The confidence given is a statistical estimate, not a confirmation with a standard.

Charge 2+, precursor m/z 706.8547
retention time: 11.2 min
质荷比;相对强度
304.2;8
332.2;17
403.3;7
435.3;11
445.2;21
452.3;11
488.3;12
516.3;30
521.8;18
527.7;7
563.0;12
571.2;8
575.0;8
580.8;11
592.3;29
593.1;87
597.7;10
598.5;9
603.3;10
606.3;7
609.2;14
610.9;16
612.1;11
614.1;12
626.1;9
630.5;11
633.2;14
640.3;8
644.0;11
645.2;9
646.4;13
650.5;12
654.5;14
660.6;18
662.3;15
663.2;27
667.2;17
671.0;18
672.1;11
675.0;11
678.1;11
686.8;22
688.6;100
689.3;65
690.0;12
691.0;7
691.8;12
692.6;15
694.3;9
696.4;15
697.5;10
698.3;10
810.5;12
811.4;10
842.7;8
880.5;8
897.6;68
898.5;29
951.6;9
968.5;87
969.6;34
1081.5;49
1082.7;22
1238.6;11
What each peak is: y3+ = 435.3, y5+ = 696.4, y6+ = 810.5, y7+ = 897.6, y8+ = 968.5, y9+ = 1081.5, b3+ = 332.2, b4+ = 445.2, b5+ = 516.3, b6+ = 603.3, b11+ = 1238.6, y4-NH3+ = 592.3, y7-NH3+ = 880.5, a3+ = 304.2, a5+ = 488.3, y7+ 13C = 898.5, y8+ 13C = 969.6, y9+ 13C = 1082.7
ID: M(+15.99)ALLASNSC(+71.04)FIR [90%]
Chemical formula: C60H101N17O18S2
Precursor mass error: -0.2 ppm
Backbone bonds with an ion: 7 of 11
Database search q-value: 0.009
From protein: Protein FRG1 (Frg1, P97376)
Order not fixed by the main ion series: M1-L3, S8-C9, F10-I11

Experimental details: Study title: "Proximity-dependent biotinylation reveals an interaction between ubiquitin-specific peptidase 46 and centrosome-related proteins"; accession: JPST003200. The origin of the sample is Mus musculus. Recorded for this sample: strain: Neuro2a; material: cells; treatment: biotin; extract: streptavidin pull-down, SDS-PAGE gel slice, in-gel trypsin digest; method: nanoLC C18, LTQ-Orbitrap Velos Pro, data-dependent CID. Protease for the digest: trypsin. Fragments were measured at unit resolution, so match them within 0.5 m/z.